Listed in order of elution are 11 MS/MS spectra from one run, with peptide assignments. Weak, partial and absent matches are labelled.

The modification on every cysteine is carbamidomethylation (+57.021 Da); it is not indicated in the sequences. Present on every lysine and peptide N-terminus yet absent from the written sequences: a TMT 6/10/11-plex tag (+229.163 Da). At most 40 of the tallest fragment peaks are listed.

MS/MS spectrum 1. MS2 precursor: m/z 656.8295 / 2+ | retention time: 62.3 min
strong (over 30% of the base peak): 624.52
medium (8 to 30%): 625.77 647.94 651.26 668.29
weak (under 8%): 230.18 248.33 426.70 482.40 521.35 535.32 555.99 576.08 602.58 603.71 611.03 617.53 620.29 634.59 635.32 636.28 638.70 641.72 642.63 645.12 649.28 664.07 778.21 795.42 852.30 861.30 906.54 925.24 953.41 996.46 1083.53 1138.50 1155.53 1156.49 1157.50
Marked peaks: 649.28 y6+, 778.21 y7+, 996.46 y9+, 535.32 b3+, 795.42 b5+, 852.30 b6+, 953.41 b7+, 1138.50 b9+, 636.28 a4+, 647.94 precursor-H2O++
Leading candidate: SAFEMGTGQR
How sure: 90%
PTMs: only the fixed ones | Share of listed intensity explained: 18% | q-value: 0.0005 | Protein match: NADPH--hemoprotein reductase (PAPYR_1254, A0ABQ8UUH2)

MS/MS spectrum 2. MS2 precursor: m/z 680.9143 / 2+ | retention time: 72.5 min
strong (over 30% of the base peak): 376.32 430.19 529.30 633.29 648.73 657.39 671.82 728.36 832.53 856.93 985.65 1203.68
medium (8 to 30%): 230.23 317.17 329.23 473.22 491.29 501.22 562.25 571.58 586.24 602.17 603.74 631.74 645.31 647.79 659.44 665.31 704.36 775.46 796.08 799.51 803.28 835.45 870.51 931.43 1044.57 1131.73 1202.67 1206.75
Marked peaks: 376.32 y1+, 491.29 y2+, 562.25 y3+, 633.29 y4+, 704.36 y5+, 775.46 y6+, 832.53 y7+, 931.43 y8+, 1044.57 y9+, 317.17 b1+, 430.19 b2+, 529.30 b3+, 586.24 b4+, 657.39 b5+, 728.36 b6+, 799.51 b7+, 870.51 b8+, 985.65 b9+, 473.22 y2-H2O+, 501.22 a3+, 671.82 precursor-H2O++
Leading candidate: SLVGAAAADK
How sure: 99%
PTMs: only the fixed ones | Share of listed intensity explained: 60% | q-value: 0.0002 | Protein match: Phospholipase D (PAPYR_7269, A0ABQ8UET4)

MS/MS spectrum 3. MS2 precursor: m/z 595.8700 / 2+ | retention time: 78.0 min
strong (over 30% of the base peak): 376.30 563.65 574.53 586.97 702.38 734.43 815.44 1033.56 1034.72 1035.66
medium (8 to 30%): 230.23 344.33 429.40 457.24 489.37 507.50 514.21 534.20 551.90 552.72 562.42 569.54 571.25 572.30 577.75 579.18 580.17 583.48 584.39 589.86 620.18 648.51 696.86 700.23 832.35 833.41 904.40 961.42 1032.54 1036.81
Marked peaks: 376.30 y1+, 489.37 y2+, 734.43 y4+, 904.40 y6+, 344.33 b2+, 457.24 b3+, 571.25 b4+, 702.38 b5+, 815.44 b6+, 429.40 a3+, 586.97 precursor-H2O++
Leading candidate: GGINMIK
How sure: 99%
PTMs: only the fixed ones | Share of listed intensity explained: 40% | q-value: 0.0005 | Protein match: CHAT domain-containing protein (PAPYR_10729, A0ABQ8U5C8)

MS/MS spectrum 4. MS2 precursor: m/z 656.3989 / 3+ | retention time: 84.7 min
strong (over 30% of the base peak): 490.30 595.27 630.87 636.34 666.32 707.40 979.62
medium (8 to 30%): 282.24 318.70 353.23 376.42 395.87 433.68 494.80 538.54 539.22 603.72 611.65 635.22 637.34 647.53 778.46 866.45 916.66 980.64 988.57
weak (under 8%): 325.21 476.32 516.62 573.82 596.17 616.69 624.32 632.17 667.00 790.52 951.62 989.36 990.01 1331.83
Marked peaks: 376.42 y1+, 539.22 y2+, 636.34 y3+, 318.70 y3++, 707.40 y4+, 778.46 y5+, 988.57 y7+, 494.80 y7++, 866.45 b7+, 433.68 b7++, 979.62 b8+, 490.30 b8++, 595.27 b10++, 1331.83 b12+, 666.32 b12++, 630.87 b11++ or y10++, 637.34 y3+ isotope, 980.64 b8+ isotope
Leading candidate: RPGAPSAIPLAAPYK
How sure: 98%
PTMs: only the fixed ones | Share of listed intensity explained: 75% | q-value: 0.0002 | Protein match: Uncharacterized protein (PAPYR_4075, A0ABQ8UR23)

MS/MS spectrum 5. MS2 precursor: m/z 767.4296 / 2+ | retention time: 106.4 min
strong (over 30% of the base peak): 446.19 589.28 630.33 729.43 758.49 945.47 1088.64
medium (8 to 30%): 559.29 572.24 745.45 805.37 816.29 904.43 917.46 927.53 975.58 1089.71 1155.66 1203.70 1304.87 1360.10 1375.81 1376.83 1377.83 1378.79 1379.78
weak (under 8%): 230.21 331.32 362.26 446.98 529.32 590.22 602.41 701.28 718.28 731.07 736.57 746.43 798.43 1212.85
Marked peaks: 589.28 y5+, 718.28 y6+, 805.37 y7+, 904.43 y8+, 975.58 y9+, 1088.64 y10+, 1203.70 y11+, 331.32 b1+, 446.19 b2+, 559.29 b3+, 630.33 b4+, 729.43 b5+, 816.29 b6+, 945.47 b7+, 1155.66 b9+, 362.26 y3-NH3+, 572.24 y5-NH3+, 798.43 b6-H2O+, 927.53 b7-H2O+, 917.46 a7+, 758.49 precursor-H2O++, 590.22 y5+ isotope, 1089.71 y10+ isotope
Leading candidate: TDLAVSEPLGFR
How sure: 99%
PTMs: only the fixed ones | Share of listed intensity explained: 82% | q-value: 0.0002 | Protein match: Nuclear pore complex protein (PAPYR_5333, A0ABQ8UJ38)

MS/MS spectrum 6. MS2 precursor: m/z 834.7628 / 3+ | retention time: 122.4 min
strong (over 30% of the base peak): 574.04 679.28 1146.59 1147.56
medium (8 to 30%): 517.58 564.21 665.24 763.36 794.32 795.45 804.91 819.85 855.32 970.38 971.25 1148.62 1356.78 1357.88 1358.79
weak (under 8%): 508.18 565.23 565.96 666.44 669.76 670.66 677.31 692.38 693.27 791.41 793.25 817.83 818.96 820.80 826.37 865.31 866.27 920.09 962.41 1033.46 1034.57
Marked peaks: 564.21 y4+, 665.24 y5+, 794.32 y6+, 865.31 y7+, 1356.78 y12+, 679.28 y12++, 508.18 b2+, 791.41 b5+, 1033.46 b7+, 1146.59 b8+, 574.04 b8++, 819.85 b13++, 855.32 b14++, 970.38 b16++, 763.36 a5+ or b12++, 565.23 y4+ isotope, 795.45 y6+ isotope, 1034.57 b7+ isotope
Leading candidate: DYPADQNLPPALLAETPEYR
How sure: 90%
PTMs: only the fixed ones | Share of listed intensity explained: 63% | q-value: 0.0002 | Protein match: Microtubule-associated protein (PAPYR_2666, A0ABQ8UT06)

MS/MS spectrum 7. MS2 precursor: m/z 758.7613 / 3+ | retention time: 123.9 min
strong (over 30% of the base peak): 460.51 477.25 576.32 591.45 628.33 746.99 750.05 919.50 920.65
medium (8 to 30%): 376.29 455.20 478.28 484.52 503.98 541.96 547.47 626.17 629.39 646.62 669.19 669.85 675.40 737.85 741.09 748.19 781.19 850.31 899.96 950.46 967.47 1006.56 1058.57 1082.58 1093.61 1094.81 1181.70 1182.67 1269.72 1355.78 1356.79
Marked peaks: 376.29 y1+, 477.25 y2+, 576.32 y3+, 675.40 y4+, 919.50 y6+, 460.51 y6++, 1006.56 y7+, 503.98 y7++, 1093.61 y8+, 547.47 y8++, 628.33 b4+, 967.47 b7+, 1082.58 b8+, 541.96 b8++, 1181.70 b9+, 591.45 b9++, 1355.78 b11+, 850.31 b14++, 899.96 b15++, 950.46 b16++ or b7-NH3+, 478.28 y2+ isotope, 629.39 b4+ isotope, 920.65 y6+ isotope, 1356.79 b11+ isotope
Leading candidate: DAVIPEIDVSSPM(+15.99)VVTK
How sure: 99%
PTMs: oxidation on M13 | Share of listed intensity explained: 67% | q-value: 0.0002 | Protein match: Ectonucleoside triphosphate diphosphohydrolase 3 (PAPYR_10223, A0ABQ8U6D5)

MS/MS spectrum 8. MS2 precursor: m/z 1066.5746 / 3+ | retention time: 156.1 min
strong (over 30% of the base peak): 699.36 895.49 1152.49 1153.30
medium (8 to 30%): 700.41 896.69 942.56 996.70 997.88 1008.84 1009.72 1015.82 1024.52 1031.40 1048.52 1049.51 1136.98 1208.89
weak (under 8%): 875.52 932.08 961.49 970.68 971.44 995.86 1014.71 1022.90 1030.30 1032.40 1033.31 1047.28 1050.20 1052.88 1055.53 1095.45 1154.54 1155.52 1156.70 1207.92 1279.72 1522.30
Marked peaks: 699.36 y6+, 895.49 y8+, 1008.84 y9+, 1136.98 y10+, 1207.92 y11+, 1152.49 b18++, 1014.71 b7-H2O+, 1015.82 b7-NH3+, 1022.90 b16-H2O++, 700.41 y6+ isotope, 896.69 y8+ isotope
Leading candidate: LYPLTQSDLEMQTQIAQLPVPNELAR
How sure: 60%
Not ruled out: none of these (40%)

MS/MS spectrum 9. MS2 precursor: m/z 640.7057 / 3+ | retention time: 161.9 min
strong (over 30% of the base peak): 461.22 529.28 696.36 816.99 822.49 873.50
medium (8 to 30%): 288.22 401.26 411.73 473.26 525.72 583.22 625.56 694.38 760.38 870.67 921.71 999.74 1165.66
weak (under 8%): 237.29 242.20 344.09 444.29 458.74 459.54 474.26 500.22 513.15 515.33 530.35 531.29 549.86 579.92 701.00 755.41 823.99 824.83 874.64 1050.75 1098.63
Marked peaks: 288.22 y2+, 401.26 y3+, 529.28 y4+, 755.41 y6+, 870.67 y7+, 999.74 y8+, 500.22 y8++, 1098.63 y9+, 549.86 y9++, 444.29 b2+, 531.29 b3+, 694.38 b4+, 822.49 b5+, 411.73 b5++, 921.71 b6+, 461.22 b6++, 1050.75 b7+, 525.72 b7++, 1165.66 b8+, 583.22 b8++, 696.36 b10++, 760.38 b11++, 816.99 b12++, 873.50 b13++, 625.56 y5-NH3+, 530.35 y4+ isotope
Leading candidate: TLSYQVEDILQILR
How sure: 99%
PTMs: only the fixed ones | Share of listed intensity explained: 90% | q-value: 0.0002 | Protein match: DNA helicase (PAPYR_892, A0ABQ8UX00)

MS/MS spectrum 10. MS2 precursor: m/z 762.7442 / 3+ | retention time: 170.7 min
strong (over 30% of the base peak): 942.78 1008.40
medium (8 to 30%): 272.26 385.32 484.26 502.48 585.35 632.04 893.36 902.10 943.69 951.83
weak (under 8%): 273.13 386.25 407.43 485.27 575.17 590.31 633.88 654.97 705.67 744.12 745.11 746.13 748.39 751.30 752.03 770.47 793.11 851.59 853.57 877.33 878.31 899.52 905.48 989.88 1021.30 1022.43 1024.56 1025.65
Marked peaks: 272.26 y2+, 385.32 y3+, 484.26 y4+, 585.35 y5+, 748.39 y6+, 877.33 y7+, 1024.56 y8+, 632.04 b9++, 851.59 b12++, 902.10 b13++, 951.83 b14++, 1008.40 b15++, 905.48 b6-NH3+, 942.78 b14-H2O++, 893.36 b13-H2O++ or b13-NH3++, 386.25 y3+ isotope, 485.27 y4+ isotope
Leading candidate: NLFGCTVQLFEYTVLPR
How sure: 90%
PTMs: only the fixed ones | Share of listed intensity explained: 70% | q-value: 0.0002 | Protein match: Telomere length regulation protein conserved domain-containing protein (PAPYR_6930, A0ABQ8UE57)

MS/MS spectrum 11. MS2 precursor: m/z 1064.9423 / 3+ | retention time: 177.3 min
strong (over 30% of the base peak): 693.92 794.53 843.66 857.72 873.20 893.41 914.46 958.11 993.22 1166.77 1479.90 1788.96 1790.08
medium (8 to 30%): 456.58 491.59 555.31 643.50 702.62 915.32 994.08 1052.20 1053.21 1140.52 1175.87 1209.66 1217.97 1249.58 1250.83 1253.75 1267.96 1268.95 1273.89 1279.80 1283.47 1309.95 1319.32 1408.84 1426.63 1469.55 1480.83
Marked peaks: 843.66 y8+, 914.46 y9+, 1279.80 y12+, 1408.84 y13+, 1479.90 y14+, 1788.96 y17+, 1166.77 b9+, 1267.96 b10+, 857.72 b14++, 893.41 b15++, 993.22 b17++, 1140.52 b19++, 1175.87 b20++, 1253.75 y24-H2O++, 1273.89 b22-H2O++, 456.58 b2+ or b6++, 555.31 b3+ or y5-NH3+, 915.32 y9+ isotope, 1268.95 b10+ isotope, 1480.83 y14+ isotope, 1790.08 y17+ isotope
Leading candidate: LLVNNQALATHPLVAEAFFATIGNLVAR
How sure: 90%
PTMs: only the fixed ones | Share of listed intensity explained: 57% | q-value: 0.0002 | Protein match: Uncharacterized protein (PAPYR_10154, A0ABQ8U6N1)

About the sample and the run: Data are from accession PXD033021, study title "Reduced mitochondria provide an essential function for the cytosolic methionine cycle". Species of origin: Paratrimastix pyriformis. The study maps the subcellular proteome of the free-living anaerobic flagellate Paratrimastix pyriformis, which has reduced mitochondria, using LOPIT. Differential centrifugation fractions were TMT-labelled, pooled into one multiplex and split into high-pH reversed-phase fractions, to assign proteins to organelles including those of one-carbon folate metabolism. Sample conditions: material: cells; tmt channels: differential centrifugation subcellular fractions (LOPIT). The enzyme used for digestion was trypsin. Spectra were acquired by CID fragmentation; the instrument was Orbitrap Fusion. Fragment tolerance: 0.5 m/z.